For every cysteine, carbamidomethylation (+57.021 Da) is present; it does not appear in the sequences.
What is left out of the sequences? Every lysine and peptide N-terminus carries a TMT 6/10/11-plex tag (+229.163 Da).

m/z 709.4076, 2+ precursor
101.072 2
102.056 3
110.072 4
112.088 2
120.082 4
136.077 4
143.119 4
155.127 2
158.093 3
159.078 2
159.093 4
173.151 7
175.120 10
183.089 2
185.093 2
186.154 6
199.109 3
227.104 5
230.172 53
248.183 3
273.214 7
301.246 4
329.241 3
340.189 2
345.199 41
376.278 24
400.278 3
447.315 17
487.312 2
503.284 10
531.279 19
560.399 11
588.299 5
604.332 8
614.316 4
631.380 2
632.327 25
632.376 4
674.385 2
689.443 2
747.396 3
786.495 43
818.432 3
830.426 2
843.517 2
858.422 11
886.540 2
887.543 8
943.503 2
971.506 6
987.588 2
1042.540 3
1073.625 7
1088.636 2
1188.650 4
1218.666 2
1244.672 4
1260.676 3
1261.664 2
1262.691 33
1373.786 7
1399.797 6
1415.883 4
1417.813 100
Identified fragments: 376.278 -> y1 +K, 447.315 -> y2 +A, 560.399 -> y3 +I, 689.443 -> y4 +E, 786.495 -> y5 +P, 887.543 -> y6 +T, 1073.625 -> y7 +W, 345.199 -> b1 +D, 531.279 -> b2 +W, 632.327 -> b3 +T, 858.422 -> b5 +PE, 971.506 -> b6 +I, 1042.540 -> b7 +A, 614.316 -> b3-H2O, 503.284 -> a2, 604.332 -> a3, 830.426 -> a5, 1417.813 -> precursor, 199.109 -> internal TP, 227.104 -> internal PE, 340.189 -> internal PEI, 102.056 -> E immonium, 159.093 -> W immonium, 230.172 -> intact tag
What it could be:
1. DWTPEIAK (99%)
Modifications: only the fixed ones
Molecular formula: C60[13C]8H106N12[15N]2O18
Theoretical neutral mass: 1416.8019 Da
Intensity explained: 71%
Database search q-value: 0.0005
Source protein: Phosphoenolpyruvate carboxykinase [GTP] (pepck, Q0K5F4)
Residues: 379-386
Observed mass: 1416.801 Da
Order taken from the database: none

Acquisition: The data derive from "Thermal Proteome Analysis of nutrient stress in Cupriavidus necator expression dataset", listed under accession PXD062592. Source species: Cupriavidus necator H16. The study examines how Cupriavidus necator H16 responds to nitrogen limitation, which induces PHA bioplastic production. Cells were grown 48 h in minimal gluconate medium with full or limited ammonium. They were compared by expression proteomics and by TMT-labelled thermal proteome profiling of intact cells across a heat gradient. The sample: strain: H16; material: cells. The protease here was trypsin. Acquisition instrument: Q Exactive. The software merged each recognised isotope cluster into one peak at charge 1.